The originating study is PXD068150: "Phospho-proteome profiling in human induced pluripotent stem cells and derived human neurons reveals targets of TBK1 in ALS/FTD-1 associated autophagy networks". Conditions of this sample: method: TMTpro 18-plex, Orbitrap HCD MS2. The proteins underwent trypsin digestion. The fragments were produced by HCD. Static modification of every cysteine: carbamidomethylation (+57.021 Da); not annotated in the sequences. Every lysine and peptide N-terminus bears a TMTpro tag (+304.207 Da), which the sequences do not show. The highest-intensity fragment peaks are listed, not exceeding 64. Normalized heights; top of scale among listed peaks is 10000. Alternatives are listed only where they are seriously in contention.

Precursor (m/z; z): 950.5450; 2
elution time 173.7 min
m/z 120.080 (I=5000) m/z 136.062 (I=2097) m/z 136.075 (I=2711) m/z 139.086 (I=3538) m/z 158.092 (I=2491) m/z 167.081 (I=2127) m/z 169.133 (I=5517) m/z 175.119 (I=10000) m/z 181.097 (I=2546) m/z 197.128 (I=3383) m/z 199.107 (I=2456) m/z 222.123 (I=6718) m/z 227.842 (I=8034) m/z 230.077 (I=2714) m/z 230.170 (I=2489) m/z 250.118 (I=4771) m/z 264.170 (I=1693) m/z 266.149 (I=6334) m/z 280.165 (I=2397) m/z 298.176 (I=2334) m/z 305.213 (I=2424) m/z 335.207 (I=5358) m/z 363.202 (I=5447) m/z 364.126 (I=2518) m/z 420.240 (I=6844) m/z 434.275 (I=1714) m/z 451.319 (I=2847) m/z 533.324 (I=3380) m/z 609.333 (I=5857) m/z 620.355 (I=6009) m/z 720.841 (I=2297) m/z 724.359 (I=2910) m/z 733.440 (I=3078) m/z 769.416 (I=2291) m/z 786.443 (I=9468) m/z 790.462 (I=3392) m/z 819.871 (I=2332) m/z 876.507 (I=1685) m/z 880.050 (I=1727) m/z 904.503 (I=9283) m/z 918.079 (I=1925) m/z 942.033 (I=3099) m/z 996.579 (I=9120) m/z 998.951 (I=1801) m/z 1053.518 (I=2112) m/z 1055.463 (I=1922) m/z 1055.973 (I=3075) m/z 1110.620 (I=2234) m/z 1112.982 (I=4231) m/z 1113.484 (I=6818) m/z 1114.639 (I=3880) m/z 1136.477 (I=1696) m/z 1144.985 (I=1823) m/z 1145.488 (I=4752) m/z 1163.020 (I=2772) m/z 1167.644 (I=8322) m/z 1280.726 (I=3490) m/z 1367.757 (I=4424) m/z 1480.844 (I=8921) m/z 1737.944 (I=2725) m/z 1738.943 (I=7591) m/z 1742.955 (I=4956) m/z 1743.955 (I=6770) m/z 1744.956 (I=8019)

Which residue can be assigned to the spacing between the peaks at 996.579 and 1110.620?
Gap: 114.041 | Match: asparagine (N) | Residue mass: 114.043

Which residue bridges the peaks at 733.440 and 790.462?
With a residue mass of 57.021, glycine (G) matches the gap of 57.022.

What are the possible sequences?
DLSIGNPIPTVVSGAR
Est. probability: 0.99

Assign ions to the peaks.
175.119 → y1
786.443 → y8
904.503 → b6
996.579 → y10
1480.844 → y15
1167.644 → y12
420.240 → b1
620.355 → b3
1367.757 → y14
1114.639 → b8
1280.726 → y13
790.462 → b5
533.324 → b2
942.033 → parent-NH3^2
733.440 → b4
158.092 → y1-NH3
305.213 → tag ion
280.165 → PTV-H2O internal
298.176 → PTV internal
769.416 → y8-NH3
1110.620 → y11
876.507 → a6

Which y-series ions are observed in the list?
y1, y8, y10, y11, y12, y13, y14 and y15.

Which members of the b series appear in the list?
b1, b2, b3, b4, b5, b6 and b8.

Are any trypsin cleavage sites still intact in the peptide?
Missed cleavages: none.

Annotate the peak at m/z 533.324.
The annotation at m/z 533.324 is b2, which stands for the first 2 residues (DL), charge 1+.